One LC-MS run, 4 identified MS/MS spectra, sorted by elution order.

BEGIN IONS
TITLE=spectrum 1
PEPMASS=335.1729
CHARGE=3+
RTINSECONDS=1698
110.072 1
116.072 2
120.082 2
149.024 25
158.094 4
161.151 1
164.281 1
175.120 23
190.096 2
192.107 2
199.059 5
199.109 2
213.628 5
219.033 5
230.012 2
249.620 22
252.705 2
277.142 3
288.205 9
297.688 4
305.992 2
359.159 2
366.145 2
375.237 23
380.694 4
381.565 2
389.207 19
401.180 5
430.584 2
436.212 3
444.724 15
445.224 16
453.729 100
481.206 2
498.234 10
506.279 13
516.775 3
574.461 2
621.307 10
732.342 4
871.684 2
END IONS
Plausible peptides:
1) PERDMSLR: high
Modified residues: none | Formula: C40H70N14O14S | Protein match: Caprin-1 (CAPRIN1, Q14444) | Stretches of unproven order: none
Fragment annotation:
  175.120 y(1)
  288.205 y(2)
  375.237 y(3)
  506.279 y(4)
  621.307 y(5)
  389.207 y(6)++
  453.729 y(7)++
  192.107 b(3)++
  498.234 b(4)
  249.620 b(4)++
  158.094 y(1)-NH3
  380.694 y(6)-NH3++
  444.724 y(7)-H2O++
  481.206 b(4)-NH3
  199.109 a(2)
  401.180 int ERD
  445.224 y(7)-H2O++ isotope

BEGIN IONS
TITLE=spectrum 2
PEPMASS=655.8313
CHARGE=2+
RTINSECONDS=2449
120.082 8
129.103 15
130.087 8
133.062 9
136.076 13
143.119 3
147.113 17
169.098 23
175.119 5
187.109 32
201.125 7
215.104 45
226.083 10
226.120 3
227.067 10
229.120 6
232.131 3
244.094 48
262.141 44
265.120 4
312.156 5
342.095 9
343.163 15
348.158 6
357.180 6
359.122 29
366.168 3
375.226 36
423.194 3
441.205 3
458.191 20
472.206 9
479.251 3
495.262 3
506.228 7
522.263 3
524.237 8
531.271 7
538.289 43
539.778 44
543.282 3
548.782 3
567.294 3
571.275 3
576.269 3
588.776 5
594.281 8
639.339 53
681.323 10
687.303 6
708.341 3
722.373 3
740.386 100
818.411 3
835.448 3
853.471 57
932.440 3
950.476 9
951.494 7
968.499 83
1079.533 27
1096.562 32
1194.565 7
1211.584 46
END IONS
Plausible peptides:
1) VDQDLTTYLDK: high
Modified residues: none | Formula: C57H91N13O22 | Protein match: Cyclin-dependent kinase 6 (CDK6, Q00534) | Stretches of unproven order: none
Fragment annotation:
  147.113 y(1)
  262.141 y(2)
  375.226 y(3)
  538.289 y(4)
  639.339 y(5)
  740.386 y(6)
  853.471 y(7)
  968.499 y(8)
  1096.562 y(9)
  548.782 y(9)++
  1211.584 y(10)
  215.104 b(2)
  343.163 b(3)
  458.191 b(4)
  571.275 b(5)
  129.103 y(1)-H2O
  130.087 y(1)-NH3
  722.373 y(6)-H2O
  1079.533 y(9)-NH3
  539.778 y(9)-H2O++
  1194.565 y(10)-NH3
  187.109 a(2)
  543.282 a(5)
  201.125 int DL-CO
  229.120 int DL
  244.094 int DQ
  265.120 int TY
  348.158 int TTY-H2O
  357.180 int QDL
  359.122 int DQD
  366.168 int TTY
  472.206 int DQDL
  479.251 int LTTY
  136.076 Y immonium

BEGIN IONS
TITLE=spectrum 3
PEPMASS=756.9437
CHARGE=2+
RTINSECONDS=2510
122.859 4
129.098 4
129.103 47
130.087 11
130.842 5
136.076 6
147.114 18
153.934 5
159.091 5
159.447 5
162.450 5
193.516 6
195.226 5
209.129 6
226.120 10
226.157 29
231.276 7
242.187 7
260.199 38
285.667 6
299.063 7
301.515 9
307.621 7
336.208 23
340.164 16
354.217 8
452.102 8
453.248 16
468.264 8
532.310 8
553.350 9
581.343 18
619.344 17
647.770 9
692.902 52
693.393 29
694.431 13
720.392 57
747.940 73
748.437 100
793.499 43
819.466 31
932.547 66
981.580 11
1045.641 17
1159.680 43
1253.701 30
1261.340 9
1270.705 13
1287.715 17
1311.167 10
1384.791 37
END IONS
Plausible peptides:
1) KPQNILVTSSGQIK: high
Modified residues: none | Formula: C66H117N19O21 | Protein match: Cyclin-dependent kinase 6 (CDK6, Q00534) | Stretches of unproven order: S10-Q12
Fragment annotation:
  147.114 y(1)
  260.199 y(2)
  532.310 y(5)
  619.344 y(6)
  720.392 y(7)
  819.466 y(8)
  932.547 y(9)
  1045.641 y(10)
  1159.680 y(11)
  1384.791 y(13)
  692.902 y(13)++
  226.157 b(2)
  354.217 b(3)
  468.264 b(4)
  581.343 b(5)
  694.431 b(6)
  793.499 b(7)
  981.580 b(9)
  1253.701 b(12)
  129.103 y(1)-H2O
  130.087 y(1)-NH3
  242.187 y(2)-H2O
  1270.705 y(12)-NH3
  209.129 b(2)-NH3
  336.208 b(3)-H2O
  553.350 a(5)
  747.940 prec-H2O++
  748.437 prec-NH3++
  226.120 int PQ
  340.164 int PQN
  453.248 int PQNI

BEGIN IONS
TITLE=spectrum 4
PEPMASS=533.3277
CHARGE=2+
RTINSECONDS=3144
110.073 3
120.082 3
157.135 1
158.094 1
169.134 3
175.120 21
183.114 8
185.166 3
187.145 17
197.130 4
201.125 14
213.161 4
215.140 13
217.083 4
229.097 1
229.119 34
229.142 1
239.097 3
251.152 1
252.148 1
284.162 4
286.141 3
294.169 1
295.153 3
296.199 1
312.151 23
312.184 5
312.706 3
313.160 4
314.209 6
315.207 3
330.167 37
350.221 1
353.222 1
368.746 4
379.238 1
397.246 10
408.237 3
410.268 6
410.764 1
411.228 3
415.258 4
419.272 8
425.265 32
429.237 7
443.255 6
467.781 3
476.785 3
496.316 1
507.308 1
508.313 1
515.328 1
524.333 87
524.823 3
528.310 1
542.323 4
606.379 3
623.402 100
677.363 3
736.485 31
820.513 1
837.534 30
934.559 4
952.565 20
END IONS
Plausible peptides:
1) LDTLVVLHR: high
Modified residues: none | Formula: C48H84N14O13 | Stretches of unproven order: none
Fragment annotation:
  175.120 y(1)
  312.184 y(2)
  425.265 y(3)
  524.333 y(4)
  623.402 y(5)
  736.485 y(6)
  368.746 y(6)++
  837.534 y(7)
  419.272 y(7)++
  952.565 y(8)
  476.785 y(8)++
  229.119 b(2)
  330.167 b(3)
  443.255 b(4)
  542.323 b(5)
  158.094 y(1)-NH3
  294.169 y(2)-H2O
  295.153 y(2)-NH3
  408.237 y(3)-NH3
  507.308 y(4)-NH3
  606.379 y(5)-NH3
  820.513 y(7)-NH3
  410.268 y(7)-H2O++
  934.559 y(8)-H2O
  467.781 y(8)-H2O++
  201.125 a(2)
  415.258 a(4)
  185.166 int LV-CO
  187.145 int TL-CO
  197.130 int TL-H2O
  213.161 int LV
  215.140 int TL
  217.083 int DT
  251.152 int LH
  296.199 int TLV-H2O
  314.209 int TLV
  350.221 int VLH
  429.237 int DTLV
  110.073 H immonium

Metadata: The analysed material came from Homo sapiens. The experiment used HCD for fragmentation.